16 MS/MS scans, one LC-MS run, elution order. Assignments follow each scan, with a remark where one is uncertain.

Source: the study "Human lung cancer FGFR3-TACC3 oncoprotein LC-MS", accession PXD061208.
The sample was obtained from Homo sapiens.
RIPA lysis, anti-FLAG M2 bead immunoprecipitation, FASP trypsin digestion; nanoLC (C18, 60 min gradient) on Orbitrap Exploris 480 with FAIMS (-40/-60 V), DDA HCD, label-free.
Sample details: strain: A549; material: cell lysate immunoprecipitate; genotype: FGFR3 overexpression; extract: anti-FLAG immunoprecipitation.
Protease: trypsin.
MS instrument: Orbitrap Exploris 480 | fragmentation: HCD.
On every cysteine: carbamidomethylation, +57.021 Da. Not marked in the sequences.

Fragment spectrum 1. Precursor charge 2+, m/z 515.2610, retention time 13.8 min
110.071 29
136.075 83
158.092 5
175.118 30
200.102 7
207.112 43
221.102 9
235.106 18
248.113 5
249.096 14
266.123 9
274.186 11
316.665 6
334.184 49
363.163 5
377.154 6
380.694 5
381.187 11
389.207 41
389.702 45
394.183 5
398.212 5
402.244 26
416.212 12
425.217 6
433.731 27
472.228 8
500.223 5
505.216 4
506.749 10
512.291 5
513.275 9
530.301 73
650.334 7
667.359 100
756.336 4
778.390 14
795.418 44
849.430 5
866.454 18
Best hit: YAQHQQVR
Reliability: 99%
Lower-ranked matches: none found
Identified fragments: {"667.36": "y5", "136.08": "imm(Y)", "530.30": "y4", "334.18": "y5 2+", "389.70": "y6-NH3 2+", "795.42": "y6", "207.11": "a2", "175.12": "y1", "110.07": "imm(H)", "433.73": "y7 2+", "402.24": "y3", "235.11": "b2", "866.45": "y7", "778.39": "y6-NH3", "274.19": "y2", "506.75": "p-NH3 2+", "513.28": "y4-NH3", "266.12": "QH internal", "472.23": "a4", "200.10": "AQ internal", "650.33": "y5-NH3", "425.22": "y7-NH3 2+", "512.29": "y4-H2O", "849.43": "y7-NH3", "398.21": "y6 2+", "363.16": "b3", "158.09": "y1-NH3", "500.22": "b4", "394.18": "QHQ internal", "756.34": "b6"}

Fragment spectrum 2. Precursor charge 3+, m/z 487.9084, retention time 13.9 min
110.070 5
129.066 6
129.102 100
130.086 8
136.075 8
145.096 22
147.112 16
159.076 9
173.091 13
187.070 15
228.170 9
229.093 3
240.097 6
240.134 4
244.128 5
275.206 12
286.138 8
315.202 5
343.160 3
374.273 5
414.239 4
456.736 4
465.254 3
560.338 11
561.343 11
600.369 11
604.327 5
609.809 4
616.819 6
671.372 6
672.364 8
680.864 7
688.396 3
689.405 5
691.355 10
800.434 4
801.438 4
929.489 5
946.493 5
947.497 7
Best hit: TAASSN[+0.9840]GSGQPLDKK
Reliability: 85%
Lower-ranked matches: none found
Identified fragments: {"129.10": "y1-H2O", "145.10": "a2", "147.11": "y1", "173.09": "b2", "275.21": "y2", "600.37": "y5", "130.09": "y1-NH3", "244.13": "b3", "456.74": "y9-NH3 2+", "465.25": "y9 2+"}

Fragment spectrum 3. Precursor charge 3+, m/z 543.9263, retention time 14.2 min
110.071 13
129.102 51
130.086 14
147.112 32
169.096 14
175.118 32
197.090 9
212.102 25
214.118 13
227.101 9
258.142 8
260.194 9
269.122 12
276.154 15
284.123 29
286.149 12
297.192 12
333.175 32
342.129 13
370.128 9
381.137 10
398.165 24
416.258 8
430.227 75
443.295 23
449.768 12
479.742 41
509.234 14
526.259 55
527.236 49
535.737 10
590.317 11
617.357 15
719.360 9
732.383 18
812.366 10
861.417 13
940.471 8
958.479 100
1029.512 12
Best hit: VNN[+0.9840]GNTAPEDSSPAKK
Reliability: 80%
Lower-ranked matches: VNNGN[+0.9840]TAPEDSSPAKK (15%)
Same sequence; the site is what is uncertain.
Identified fragments under the best match: {"958.48": "y9", "129.10": "y1-H2O", "479.74": "y9 2+", "147.11": "y1", "443.30": "y4", "732.38": "y7", "617.36": "y6", "130.09": "y1-NH3", "861.42": "y8", "214.12": "b2", "342.13": "PED internal", "297.19": "PAK internal", "1029.51": "y10", "197.09": "b2-NH3", "940.47": "y9-H2O"}

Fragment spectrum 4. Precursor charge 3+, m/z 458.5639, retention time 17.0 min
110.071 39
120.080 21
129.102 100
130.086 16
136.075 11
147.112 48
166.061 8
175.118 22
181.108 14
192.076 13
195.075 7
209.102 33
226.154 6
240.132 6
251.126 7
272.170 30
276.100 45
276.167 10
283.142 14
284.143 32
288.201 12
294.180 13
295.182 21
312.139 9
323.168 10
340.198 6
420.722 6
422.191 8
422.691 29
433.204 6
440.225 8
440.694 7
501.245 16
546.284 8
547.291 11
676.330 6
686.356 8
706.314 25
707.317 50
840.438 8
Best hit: EEFKPNKPKPC
Reliability: 35%
Lower-ranked matches: none found
Identified fragments: {"276.10": "y2", "120.08": "imm(F)", "501.25": "y4", "840.44": "y7", "251.13": "y4 2+", "420.72": "y7 2+"}

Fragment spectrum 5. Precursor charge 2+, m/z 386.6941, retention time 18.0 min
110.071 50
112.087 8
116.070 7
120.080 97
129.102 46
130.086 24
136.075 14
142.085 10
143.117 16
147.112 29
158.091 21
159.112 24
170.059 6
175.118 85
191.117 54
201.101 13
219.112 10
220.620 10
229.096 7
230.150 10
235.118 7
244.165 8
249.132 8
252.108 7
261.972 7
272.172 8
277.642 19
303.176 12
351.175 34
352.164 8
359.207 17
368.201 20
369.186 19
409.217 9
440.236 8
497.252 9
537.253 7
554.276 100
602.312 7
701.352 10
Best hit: AFGGHQR
Reliability: 99%
Lower-ranked matches: none found
Identified fragments: {"554.28": "y5", "120.08": "imm(F)", "175.12": "y1", "191.12": "a2", "110.07": "imm(H)", "351.18": "y6 2+", "158.09": "y1-NH3", "277.64": "y5 2+", "201.10": "b2-H2O", "303.18": "y2", "219.11": "b2", "701.35": "y6", "497.25": "y4", "112.09": "imm(R-NH3)", "249.13": "y4 2+", "440.24": "y3", "252.11": "GGH internal", "537.25": "y5-NH3"}

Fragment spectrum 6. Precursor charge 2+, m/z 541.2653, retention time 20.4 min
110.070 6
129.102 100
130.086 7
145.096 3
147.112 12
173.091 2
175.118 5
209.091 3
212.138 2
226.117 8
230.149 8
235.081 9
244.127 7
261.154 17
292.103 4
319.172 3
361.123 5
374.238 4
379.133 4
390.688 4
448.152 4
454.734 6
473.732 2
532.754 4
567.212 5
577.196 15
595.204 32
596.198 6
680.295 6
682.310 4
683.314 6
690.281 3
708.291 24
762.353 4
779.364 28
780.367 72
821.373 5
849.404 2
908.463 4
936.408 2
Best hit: HN[-17.0265]GSSEILNK
Reliability: 75%
Lower-ranked matches: none found
Identified fragments: {"129.10": "y1-H2O", "595.20": "b6", "708.29": "b7", "261.15": "y2", "577.20": "b6-H2O", "147.11": "y1", "235.08": "b2", "130.09": "y1-NH3", "244.13": "y2-NH3", "110.07": "imm(H)", "680.30": "a7", "821.37": "b8", "567.21": "a6", "361.12": "b4-H2O", "292.10": "b3", "374.24": "y3", "379.13": "b4", "448.15": "b5-H2O", "532.75": "p-NH3 2+", "690.28": "b7-H2O"}

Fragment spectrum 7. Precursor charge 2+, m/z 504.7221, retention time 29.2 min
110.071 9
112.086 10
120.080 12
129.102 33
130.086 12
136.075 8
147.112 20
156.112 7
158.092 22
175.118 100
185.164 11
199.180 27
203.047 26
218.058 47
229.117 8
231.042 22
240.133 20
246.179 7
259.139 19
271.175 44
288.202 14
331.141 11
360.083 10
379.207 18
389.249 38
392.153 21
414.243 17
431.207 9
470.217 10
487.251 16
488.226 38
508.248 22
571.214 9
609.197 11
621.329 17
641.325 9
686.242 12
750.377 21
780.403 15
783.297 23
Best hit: M[+15.9949]E[-18.0106]EIEGFR
Reliability: 90%
Lower-ranked matches: none found
Identified fragments: {"175.12": "y1", "158.09": "y1-NH3", "508.25": "y4", "750.38": "y6", "379.21": "y3", "621.33": "y5", "120.08": "imm(F)", "112.09": "imm(R-NH3)", "431.21": "y7 2+"}

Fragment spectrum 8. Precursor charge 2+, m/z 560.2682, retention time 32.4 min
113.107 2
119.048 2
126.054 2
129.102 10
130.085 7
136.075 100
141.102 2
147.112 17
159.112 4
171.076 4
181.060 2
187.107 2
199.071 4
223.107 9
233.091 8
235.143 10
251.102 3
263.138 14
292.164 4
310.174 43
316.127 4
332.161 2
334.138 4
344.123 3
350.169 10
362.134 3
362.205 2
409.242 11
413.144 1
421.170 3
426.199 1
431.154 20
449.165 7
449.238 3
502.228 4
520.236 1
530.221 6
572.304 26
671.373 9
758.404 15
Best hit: [-18.0106]-ESYSVYVYK
Reliability: 75%
Lower-ranked matches: none found
Identified fragments: {"136.08": "imm(Y)", "310.17": "y2", "572.30": "y4", "431.15": "b4-H2O", "147.11": "y1", "758.40": "y6", "263.14": "VY internal", "409.24": "y3", "350.17": "YSV internal", "129.10": "y1-H2O", "235.14": "VY-CO internal", "671.37": "y5", "223.11": "SY-CO internal", "233.09": "SY-H2O internal", "130.09": "y1-NH3", "449.17": "b4", "530.22": "b5-H2O", "292.16": "y2-H2O", "159.11": "SV-CO internal", "334.14": "a3", "199.07": "b2", "171.08": "a2", "449.24": "SVYV internal", "251.10": "SY internal", "344.12": "b3-H2O", "362.13": "b3", "421.17": "a4", "187.11": "SV internal", "181.06": "b2-H2O", "332.16": "YSV-H2O internal", "362.21": "VYV internal", "426.20": "YVY internal"}

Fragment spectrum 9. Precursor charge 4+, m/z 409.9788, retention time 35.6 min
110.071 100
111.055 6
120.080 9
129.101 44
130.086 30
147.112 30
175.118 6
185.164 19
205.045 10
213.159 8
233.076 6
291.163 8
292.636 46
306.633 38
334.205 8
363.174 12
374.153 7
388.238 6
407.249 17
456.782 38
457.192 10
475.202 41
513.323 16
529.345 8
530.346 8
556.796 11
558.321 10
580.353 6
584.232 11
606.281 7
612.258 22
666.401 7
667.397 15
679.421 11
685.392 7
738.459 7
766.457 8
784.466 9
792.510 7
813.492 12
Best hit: M[+15.9949]MLT[-18.0106]HLVVRPGLGSK
Reliability: 65%
Lower-ranked matches: MM[+15.9949]LT[-18.0106]HLVVRPGLGSK (20%)
Same sequence; the site is what is uncertain.
Identified fragments under the best match: {"110.07": "imm(H)", "129.10": "y1-H2O", "475.20": "b4", "306.63": "b5 2+", "456.78": "y9 2+", "147.11": "y1", "130.09": "y1-NH3", "612.26": "b5", "185.16": "LV-CO internal", "407.25": "y8 2+", "513.32": "y10 2+", "813.49": "y8", "363.17": "b6 2+", "457.19": "b4-H2O", "558.32": "y6", "213.16": "LV internal", "291.16": "y3", "374.15": "b3-H2O", "388.24": "y11 3+"}

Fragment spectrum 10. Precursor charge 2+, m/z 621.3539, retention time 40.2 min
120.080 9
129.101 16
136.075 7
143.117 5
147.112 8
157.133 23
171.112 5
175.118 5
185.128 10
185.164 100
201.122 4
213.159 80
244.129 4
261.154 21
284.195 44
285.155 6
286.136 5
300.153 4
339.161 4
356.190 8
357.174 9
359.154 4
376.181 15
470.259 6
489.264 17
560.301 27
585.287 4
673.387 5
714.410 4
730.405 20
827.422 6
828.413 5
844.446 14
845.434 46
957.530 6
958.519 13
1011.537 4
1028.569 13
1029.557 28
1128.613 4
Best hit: IVAIN[+0.9840]GIALDNK
Reliability: 98%
Lower-ranked matches: none found
Identified fragments: {"185.16": "a2", "213.16": "b2", "845.43": "y8", "284.20": "b3", "1029.56": "y10", "560.30": "y5", "157.13": "AI-CO internal", "261.15": "y2", "730.41": "y7", "489.26": "y4", "129.10": "y1-H2O", "376.18": "y3", "958.52": "y9", "185.13": "AI internal", "357.17": "AIN[+0.9840]G internal", "147.11": "y1", "827.42": "y8-H2O", "171.11": "VA internal", "828.41": "y8-NH3", "286.14": "IN[+0.9840]G internal", "143.12": "VA-CO internal", "673.39": "y6", "1128.61": "y11", "1011.54": "y10-H2O", "244.13": "y2-NH3", "300.15": "AIN[+0.9840] internal", "359.15": "y3-NH3"}

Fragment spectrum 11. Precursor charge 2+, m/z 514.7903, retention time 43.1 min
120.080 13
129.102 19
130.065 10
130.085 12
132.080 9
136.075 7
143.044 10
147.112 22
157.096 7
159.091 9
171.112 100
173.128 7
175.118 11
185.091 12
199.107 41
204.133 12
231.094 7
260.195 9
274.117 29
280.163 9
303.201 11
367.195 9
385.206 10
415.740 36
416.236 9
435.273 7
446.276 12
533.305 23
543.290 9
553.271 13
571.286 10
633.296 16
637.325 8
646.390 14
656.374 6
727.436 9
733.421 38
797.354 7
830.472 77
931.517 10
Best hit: PTPSISWLK
Reliability: 99%
Lower-ranked matches: none found
Identified fragments: {"171.11": "a2", "830.47": "y7", "199.11": "b2", "733.42": "y6", "415.74": "y7 2+", "274.12": "SW internal", "533.31": "y4", "147.11": "y1", "129.10": "y1-H2O", "646.39": "y5", "446.28": "y3", "185.09": "PS internal", "130.09": "y1-NH3", "931.52": "y8", "385.21": "PSIS internal", "571.29": "PSISW internal", "260.20": "y2", "159.09": "imm(W)", "157.10": "PS-CO internal"}

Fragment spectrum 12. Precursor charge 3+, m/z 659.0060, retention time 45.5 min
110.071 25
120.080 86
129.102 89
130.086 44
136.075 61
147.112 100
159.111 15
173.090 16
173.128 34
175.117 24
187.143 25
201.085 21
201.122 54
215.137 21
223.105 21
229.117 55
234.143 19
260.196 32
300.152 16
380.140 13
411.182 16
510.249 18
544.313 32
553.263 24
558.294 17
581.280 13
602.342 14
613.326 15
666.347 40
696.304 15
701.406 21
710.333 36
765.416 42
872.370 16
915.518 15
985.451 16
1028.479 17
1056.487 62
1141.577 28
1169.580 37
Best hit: VEAPPSEVADTLVIM[+15.9949]TASK via the M+1 peak
Reliability: 90%
Lower-ranked matches: none found
Identified fragments: {"147.11": "y1", "129.10": "y1-H2O", "229.12": "b2", "201.12": "a2", "130.09": "y1-NH3", "765.42": "y7", "666.35": "y6", "710.33": "b7", "553.26": "y5", "234.14": "y2", "411.18": "PPSE internal", "300.15": "b3"}

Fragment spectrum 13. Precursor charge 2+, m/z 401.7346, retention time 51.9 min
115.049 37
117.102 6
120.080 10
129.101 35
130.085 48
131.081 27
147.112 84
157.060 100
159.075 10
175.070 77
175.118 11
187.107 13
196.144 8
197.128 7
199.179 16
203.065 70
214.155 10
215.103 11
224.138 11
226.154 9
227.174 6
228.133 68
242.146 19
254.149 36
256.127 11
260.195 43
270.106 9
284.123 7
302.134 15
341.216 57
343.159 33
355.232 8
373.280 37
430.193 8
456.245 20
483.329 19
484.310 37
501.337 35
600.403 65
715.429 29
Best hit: SDVQLIK
Reliability: 99%
Lower-ranked matches: none found
Identified fragments: {"147.11": "y1", "175.07": "a2", "203.07": "b2", "228.13": "VQ internal", "600.40": "y5", "341.22": "VQL internal", "130.09": "y1-NH3", "260.20": "y2", "373.28": "y3", "484.31": "y4-NH3", "129.10": "y1-H2O", "501.34": "y4", "343.16": "DVQ internal", "715.43": "y6", "456.25": "DVQL internal", "483.33": "y4-H2O", "242.15": "QL internal", "199.18": "LI-CO internal", "302.13": "b3", "187.11": "DV-CO internal", "215.10": "DV internal", "214.16": "QL-CO internal", "355.23": "QLI internal", "430.19": "b4", "284.12": "b3-H2O", "227.17": "LI internal"}

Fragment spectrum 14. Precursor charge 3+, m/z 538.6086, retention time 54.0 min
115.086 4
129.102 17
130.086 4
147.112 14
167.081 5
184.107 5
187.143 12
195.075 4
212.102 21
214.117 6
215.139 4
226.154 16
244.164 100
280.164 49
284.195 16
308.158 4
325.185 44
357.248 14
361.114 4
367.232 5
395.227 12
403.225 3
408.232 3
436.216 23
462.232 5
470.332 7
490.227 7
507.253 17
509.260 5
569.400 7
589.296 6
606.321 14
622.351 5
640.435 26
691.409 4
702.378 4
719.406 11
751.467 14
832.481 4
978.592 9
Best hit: TIAECLAD[-18.0106]ELINAAK
Reliability: 10%
Lower-ranked matches: TIAE[-18.0106]CLADELINAAK (10%); TIAECLADE[-18.0106]LINAAK (10%)
Same sequence; the site is what is uncertain.
Identified fragments under the best match: {"129.10": "y1-H2O", "147.11": "y1", "187.14": "a2", "130.09": "y1-NH3", "215.14": "b2", "403.23": "y4"}

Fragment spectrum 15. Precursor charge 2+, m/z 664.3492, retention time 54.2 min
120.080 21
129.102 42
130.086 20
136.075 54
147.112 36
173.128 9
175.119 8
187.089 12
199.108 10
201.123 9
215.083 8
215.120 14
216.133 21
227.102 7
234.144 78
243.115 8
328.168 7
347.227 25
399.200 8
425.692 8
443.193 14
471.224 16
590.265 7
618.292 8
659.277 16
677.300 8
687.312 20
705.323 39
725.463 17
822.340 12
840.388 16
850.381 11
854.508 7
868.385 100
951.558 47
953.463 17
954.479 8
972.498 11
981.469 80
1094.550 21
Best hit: M[+15.9949]LID[-18.0106]FSYLLSK
Reliability: 35%
Lower-ranked matches: none found
Identified fragments: {"868.39": "b7", "981.47": "b8", "234.14": "y2", "136.08": "imm(Y)", "129.10": "y1-H2O", "705.32": "b6", "147.11": "y1", "347.23": "y3", "120.08": "imm(F)", "1094.55": "b9", "216.13": "y2-H2O", "687.31": "b6-H2O", "130.09": "y1-NH3", "471.22": "b4", "840.39": "a7", "850.38": "b7-H2O", "201.12": "LS internal", "173.13": "LS-CO internal", "954.48": "y8", "243.12": "b2-H2O", "618.29": "b5"}

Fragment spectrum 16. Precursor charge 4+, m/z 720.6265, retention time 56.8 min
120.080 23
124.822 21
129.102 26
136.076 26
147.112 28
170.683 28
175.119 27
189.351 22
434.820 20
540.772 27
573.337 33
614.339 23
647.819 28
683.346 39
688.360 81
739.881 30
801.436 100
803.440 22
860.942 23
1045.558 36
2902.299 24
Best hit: LGDPAEYAHLVQAIIENPFLN[+0.9840]GEVIR
Reliability: 90%
Lower-ranked matches: none found
Identified fragments: {"801.44": "y7", "688.36": "y6", "683.35": "b13 2+", "1045.56": "y9", "573.34": "y5", "739.88": "b14 2+", "647.82": "b12 2+", "175.12": "y1", "136.08": "imm(Y)", "120.08": "imm(F)", "860.94": "b16 2+"}